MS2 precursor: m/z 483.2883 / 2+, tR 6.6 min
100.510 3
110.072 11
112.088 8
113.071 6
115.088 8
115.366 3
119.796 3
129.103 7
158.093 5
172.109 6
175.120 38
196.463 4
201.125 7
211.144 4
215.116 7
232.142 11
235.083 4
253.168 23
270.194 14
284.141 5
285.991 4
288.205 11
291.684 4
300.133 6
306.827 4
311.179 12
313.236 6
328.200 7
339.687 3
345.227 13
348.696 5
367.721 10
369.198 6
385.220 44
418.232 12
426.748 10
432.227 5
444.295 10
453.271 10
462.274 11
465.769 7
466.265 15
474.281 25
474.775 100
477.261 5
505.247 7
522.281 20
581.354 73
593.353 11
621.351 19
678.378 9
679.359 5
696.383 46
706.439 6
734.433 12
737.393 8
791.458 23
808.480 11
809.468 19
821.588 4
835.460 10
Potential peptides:
* IRDHVLGR, 99%
Modified residues: none; Formula: C41H72N16O11; Precursor error: +5.6 ppm; Matched intensity: 75%; Protein: 4Fe-4S ferredoxin, iron-sulphur binding, conserved site (DEACI_1303, A0A8S0X498); Protein's organism: Acididesulfobacillus acetoxydans; Residues whose order the peaks leave open: none
Fragment annotation:
| m/z | ion |
|---|---|
| 175.120 | y1 |
| 232.142 | y2 |
| 345.227 | y3 |
| 444.295 | y4 |
| 581.354 | y5 |
| 696.383 | y6 |
| 348.696 | y6++ |
| 426.748 | y7++ |
| 270.194 | b2 |
| 385.220 | b3 |
| 522.281 | b4 |
| 621.351 | b5 |
| 311.179 | b5++ |
| 734.433 | b6 |
| 367.721 | b6++ |
| 791.458 | b7 |
| 158.093 | y1-NH3 |
| 215.116 | y2-NH3 |
| 328.200 | y3-NH3 |
| 678.378 | y6-H2O |
| 679.359 | y6-NH3 |
| 339.687 | y6-H2O++ |
| 835.460 | y7-NH3 |
| 418.232 | y7-NH3++ |
| 253.168 | b2-NH3 |
| 593.353 | a5 |
| 706.439 | a6 |
| 474.281 | prec-H2O++ |
| 474.775 | prec-NH3++ |
| 110.072 | H immonium |
| 112.088 | R-NH3 immonium |

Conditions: Taxonomy: Acididesulfobacillus acetoxydans. Experimental condition: strain: DSM 29876; material: cells; medium: anoxic basal medium with glycerol and yeast extract; time: mid-exponential phase; treatment: nitrate as electron acceptor (20 mM nitrate). Proteolysis was carried out with trypsin. Instrument: Orbitrap Exploris 480, HCD.